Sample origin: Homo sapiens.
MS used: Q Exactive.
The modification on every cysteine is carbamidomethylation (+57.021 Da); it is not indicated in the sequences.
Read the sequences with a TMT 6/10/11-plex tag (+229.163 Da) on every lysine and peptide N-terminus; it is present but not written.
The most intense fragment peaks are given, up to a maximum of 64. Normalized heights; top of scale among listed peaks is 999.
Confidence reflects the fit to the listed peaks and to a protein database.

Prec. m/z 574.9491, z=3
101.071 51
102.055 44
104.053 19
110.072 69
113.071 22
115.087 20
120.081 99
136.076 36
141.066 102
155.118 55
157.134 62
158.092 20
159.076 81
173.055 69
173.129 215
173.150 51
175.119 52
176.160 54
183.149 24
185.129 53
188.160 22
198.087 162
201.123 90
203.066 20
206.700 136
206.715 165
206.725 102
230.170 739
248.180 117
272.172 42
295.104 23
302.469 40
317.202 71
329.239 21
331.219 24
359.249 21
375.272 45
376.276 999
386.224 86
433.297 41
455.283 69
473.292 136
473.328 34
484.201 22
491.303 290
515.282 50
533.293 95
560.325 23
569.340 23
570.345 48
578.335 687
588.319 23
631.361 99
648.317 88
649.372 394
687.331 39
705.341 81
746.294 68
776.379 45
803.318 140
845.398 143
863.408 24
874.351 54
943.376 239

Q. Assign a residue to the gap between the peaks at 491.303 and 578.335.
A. Gap 87.032: serine (S), residue mass 87.032.

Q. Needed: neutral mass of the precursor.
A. With 1.00728 as the proton mass, (m/z − 1.00728) × 3 = 1721.825 Da.

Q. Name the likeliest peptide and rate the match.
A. SS[+79.9663]FDGASLASDK
Match confidence: good

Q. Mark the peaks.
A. 120.081 -> imm(F), 141.066 -> internal-AS-H2O, 157.134 -> internal-LA-CO, 159.076 -> internal-AS, 173.055 -> internal-DG, 173.129 -> internal-SL-CO, 185.129 -> internal-LA, 201.123 -> internal-SL, 203.066 -> internal-SD, 230.170 -> intact tag, 317.202 -> b1, 359.249 -> y1-NH3, 376.276 -> y1, 386.224 -> b2-H3PO4, 473.292 -> y2-H2O, 484.201 -> b2, 491.303 -> y2, 533.293 -> b3-H3PO4, 560.325 -> y3-H2O, 578.335 -> y3, 631.361 -> y4-H2O, 648.317 -> b4-H3PO4, 649.372 -> y4, 705.341 -> b5-H3PO4, 746.294 -> b4, 776.379 -> b6-H3PO4, 803.318 -> b5, 863.408 -> b7-H3PO4, 874.351 -> b6, 943.376 -> b7-H2O